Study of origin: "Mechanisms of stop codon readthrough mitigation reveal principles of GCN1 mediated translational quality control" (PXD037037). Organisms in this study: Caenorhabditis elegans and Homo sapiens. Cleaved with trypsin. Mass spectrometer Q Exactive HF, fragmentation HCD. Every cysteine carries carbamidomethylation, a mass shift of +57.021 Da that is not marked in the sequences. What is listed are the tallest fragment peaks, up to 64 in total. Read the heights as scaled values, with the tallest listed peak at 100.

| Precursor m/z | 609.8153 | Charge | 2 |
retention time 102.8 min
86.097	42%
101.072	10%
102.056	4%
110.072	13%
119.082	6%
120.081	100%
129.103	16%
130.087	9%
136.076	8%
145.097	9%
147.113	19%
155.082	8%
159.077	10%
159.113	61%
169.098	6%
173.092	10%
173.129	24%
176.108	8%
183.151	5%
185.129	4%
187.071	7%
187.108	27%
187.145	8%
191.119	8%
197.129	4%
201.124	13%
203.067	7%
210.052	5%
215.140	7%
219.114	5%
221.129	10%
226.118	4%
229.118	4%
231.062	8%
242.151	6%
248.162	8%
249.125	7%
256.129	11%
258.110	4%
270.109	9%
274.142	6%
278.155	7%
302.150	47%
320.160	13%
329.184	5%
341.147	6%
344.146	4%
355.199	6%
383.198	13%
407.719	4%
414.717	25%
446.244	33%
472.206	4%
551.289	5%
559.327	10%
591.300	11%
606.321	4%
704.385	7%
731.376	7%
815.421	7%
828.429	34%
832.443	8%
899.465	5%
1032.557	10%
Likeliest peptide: ATFAPGDLPAMK
Probability: 0.99
Molecular formula: C55H87N13O16S
Calculated mass: 1217.6114 Da
Precursor mass error: +3.8 ppm
Intensity explained: 57%
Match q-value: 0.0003
From protein: Laminin-like protein epi-1 (epi-1, Q21313)
Location: 944-955
Observed mass: 1217.616 Da
What each peak is: immonium L/I (86.097), immonium F (120.081), y1-18 (129.103), y1-17 (130.087), a2 (145.097), y1 (147.113), b2-18 (155.082), int(AP) (169.098), b2 (173.092), int(FA-28) (191.119), int(DL-28) (201.124), int(FA) (219.114), int(TF-28) (221.129), int(APG) (226.118), int(DL) (229.118), int(TF) (249.125), int(PGD) (270.109), y2 (278.155), b3-18 (302.150), b3 (320.160), int(APGD) (341.147), y8^2+ (414.717), y4 (446.244), y5 (559.327), y7 (731.376), y8 (828.429), y9 (899.465)
Another precursor seems to contribute: SVSIQLDDITK/2 at m/z 609.83, with b2 (187.108), y2 (248.162), b3 (274.142), y5 (591.300), y6 (704.385), y7 (832.443), y9 (1032.557)